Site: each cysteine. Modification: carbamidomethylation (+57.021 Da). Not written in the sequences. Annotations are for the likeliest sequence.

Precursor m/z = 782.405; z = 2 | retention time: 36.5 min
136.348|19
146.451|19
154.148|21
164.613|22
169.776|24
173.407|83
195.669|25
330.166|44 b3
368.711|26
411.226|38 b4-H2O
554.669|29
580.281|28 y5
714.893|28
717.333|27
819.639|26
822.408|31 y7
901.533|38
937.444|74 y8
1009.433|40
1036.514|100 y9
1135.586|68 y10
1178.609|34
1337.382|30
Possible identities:
1. LDTVVVDIESNGFR - 0.90
Modified residues: none
Molecular formula: C68H110N18O24
Monoisotopic mass: 1562.7940 Da
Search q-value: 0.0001
Source protein: Magnesium-chelatase 38 kDa subunit (bchI2, A0A0D8FRT8)

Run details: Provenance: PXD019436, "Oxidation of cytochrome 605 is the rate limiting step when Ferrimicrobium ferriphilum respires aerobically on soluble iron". Species of origin: Ferrimicrobium acidiphilum DSM 19497. Sample conditions: strain: DSM 19497; material: cells. Proteolytic enzyme: trypsin. Fragmentation was carried out by HCD, with Orbitrap Fusion as the instrument.